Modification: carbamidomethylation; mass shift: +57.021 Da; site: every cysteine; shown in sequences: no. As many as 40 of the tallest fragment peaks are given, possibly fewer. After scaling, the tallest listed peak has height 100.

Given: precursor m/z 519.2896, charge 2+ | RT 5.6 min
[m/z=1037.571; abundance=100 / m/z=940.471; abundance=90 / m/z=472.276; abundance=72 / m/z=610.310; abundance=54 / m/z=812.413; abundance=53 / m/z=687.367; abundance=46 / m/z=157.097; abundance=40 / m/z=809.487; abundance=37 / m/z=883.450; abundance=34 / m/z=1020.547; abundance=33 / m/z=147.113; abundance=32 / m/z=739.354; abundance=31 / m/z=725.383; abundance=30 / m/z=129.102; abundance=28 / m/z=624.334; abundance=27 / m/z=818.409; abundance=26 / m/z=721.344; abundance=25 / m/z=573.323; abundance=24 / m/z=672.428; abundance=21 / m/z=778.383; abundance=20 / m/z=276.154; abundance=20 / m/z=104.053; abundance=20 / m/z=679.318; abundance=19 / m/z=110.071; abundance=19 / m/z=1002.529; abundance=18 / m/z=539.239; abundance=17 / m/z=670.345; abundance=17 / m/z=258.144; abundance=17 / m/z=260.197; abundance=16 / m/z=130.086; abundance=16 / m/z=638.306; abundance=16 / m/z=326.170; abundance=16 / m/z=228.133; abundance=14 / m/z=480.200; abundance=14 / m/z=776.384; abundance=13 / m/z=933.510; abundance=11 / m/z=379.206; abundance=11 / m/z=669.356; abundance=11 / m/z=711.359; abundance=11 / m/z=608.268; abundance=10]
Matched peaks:
- 147.113: y1 +K
- 260.197: y2 +L
- 672.428: y6
- 809.487: y7 +H
- 679.318: b6
- 778.383: b7 +V
- 129.102: y1-H2O
- 130.086: y1-NH3
- 1037.571: prec
- 110.071: imm. H
Match: NNHLEAVLK [99%]
Modifications: none
Elemental formula: C45H76N14O14
Share of listed intensity explained: 27%
Backbone bonds with an ion: 5 of 8
Precursor neutral mass: 1036.565 Da
Residues the ladder does not order: L4-A6

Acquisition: Protease for the digest: trypsin. Acquired on Orbitrap Fusion Lumos.